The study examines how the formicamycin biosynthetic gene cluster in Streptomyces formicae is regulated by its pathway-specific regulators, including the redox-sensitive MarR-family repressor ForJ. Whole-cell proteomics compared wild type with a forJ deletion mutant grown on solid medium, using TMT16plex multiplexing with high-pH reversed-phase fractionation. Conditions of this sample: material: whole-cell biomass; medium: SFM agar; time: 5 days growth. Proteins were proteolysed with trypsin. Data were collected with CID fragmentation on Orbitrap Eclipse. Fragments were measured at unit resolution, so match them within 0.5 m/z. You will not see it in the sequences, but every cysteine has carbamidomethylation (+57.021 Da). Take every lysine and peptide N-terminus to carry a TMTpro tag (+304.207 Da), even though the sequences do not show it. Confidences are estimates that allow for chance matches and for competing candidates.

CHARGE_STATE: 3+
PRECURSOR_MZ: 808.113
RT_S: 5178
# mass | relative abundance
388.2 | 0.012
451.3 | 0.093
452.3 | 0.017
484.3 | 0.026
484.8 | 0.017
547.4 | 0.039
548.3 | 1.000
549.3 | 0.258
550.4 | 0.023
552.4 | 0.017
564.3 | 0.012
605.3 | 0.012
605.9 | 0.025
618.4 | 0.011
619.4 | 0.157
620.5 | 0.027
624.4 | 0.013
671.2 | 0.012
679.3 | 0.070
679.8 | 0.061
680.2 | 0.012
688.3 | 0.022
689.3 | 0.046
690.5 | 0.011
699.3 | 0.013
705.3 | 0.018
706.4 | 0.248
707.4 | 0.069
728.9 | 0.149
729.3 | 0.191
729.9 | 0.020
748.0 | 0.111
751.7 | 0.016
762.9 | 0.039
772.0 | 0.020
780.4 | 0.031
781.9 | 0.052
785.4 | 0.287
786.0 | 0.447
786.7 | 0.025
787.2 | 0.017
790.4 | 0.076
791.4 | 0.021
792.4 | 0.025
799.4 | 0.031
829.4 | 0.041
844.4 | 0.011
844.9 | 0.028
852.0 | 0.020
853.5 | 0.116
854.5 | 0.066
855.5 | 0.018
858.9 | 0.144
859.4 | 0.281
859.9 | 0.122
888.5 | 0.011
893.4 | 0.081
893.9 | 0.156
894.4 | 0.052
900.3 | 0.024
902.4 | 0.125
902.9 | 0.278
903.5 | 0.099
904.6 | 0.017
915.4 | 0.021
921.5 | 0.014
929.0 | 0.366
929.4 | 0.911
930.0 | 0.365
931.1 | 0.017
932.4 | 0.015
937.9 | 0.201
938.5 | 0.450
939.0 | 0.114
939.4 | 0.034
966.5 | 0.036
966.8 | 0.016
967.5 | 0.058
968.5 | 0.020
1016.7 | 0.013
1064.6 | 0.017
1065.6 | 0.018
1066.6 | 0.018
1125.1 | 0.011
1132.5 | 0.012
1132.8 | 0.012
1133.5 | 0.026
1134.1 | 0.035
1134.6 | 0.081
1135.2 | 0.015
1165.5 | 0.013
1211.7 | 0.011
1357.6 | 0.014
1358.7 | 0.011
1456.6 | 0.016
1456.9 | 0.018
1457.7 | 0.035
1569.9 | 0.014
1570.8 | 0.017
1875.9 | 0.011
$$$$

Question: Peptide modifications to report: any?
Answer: No, none.

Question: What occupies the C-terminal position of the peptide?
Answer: The residue is lysine (K).

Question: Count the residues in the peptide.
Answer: Length: 15 residues.

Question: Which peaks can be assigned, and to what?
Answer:
ion	m/z
y(2)	548.3
b(13)^2	938.5
y(11)^2	786.0
b(13)-H2O^2	929.0
b(10)^2	785.4
b(11)^2	859.4
b(12)^2	902.9
y(2) M+1	549.3
y(4)	706.4
b(9)^2	729.3
y(3)	619.4
y(5)	853.5
y(1)	451.3
b(12)-H2O^2	893.4
b(8)^2	679.3
y(4) M+1	707.4
y(5) M+1	854.5
b(5)	967.5
y(6)	966.5
y(3) M+1	620.5
b(7)^2	605.9
b(5) M+1	968.5
y(7)	1065.6
y(1) M+1	452.3
b(8)	1357.6
b(8) M+1	1358.7

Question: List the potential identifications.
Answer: IRDYDNEFVLFSAPK [firm]

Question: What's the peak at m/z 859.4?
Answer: m/z 859.4 is labelled b(11)^2, which refers to the first 11 residues (IRDYDNEFVLF), charge 2+.

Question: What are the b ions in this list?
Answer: b5, b7, b8, b9, b10, b11, b12 and b13.

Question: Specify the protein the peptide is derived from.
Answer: Acyl carrier protein (KY5_7991, A0A291QMS7), residues 252 to 266.

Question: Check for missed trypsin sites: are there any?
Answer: It contains 1, located after R2.